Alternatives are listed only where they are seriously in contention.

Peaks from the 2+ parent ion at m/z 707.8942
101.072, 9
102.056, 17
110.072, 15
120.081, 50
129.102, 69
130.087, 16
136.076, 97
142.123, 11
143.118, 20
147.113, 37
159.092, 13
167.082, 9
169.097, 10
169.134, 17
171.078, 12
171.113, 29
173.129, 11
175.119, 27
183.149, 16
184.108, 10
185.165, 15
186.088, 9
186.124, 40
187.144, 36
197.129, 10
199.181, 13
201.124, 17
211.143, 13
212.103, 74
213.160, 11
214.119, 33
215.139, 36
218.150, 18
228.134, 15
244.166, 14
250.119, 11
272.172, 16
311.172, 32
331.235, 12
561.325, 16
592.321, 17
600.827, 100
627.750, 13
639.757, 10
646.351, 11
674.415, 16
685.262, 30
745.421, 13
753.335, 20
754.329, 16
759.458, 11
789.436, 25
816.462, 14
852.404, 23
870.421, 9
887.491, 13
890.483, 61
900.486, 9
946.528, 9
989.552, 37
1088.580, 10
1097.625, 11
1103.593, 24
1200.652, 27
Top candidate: LTPNVTDITEIAK [99%]
Mods: none
Molecular formula: C62H107N15O22
Monoisotopic mass: 1413.7715 Da
Intensity explained: 41%
Precursor neutral mass: 1413.774 Da
Order not fixed by the main ion series: L1-T2, T9-E10
Fragment ions:
mz,ion
102.06,imm(E)
129.10,y1-18
130.09,y1-17
147.11,y1
187.14,a2
197.13,b2-18
201.12,y2-17
215.14,b2
218.15,y2
311.17,internal PNV
331.24,y3
561.33,y5
600.83,y11^2
674.42,y6
789.44,y7
890.48,y8
989.55,y9
1103.59,y10
1200.65,y11

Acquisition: Proteolytic enzyme: trypsin.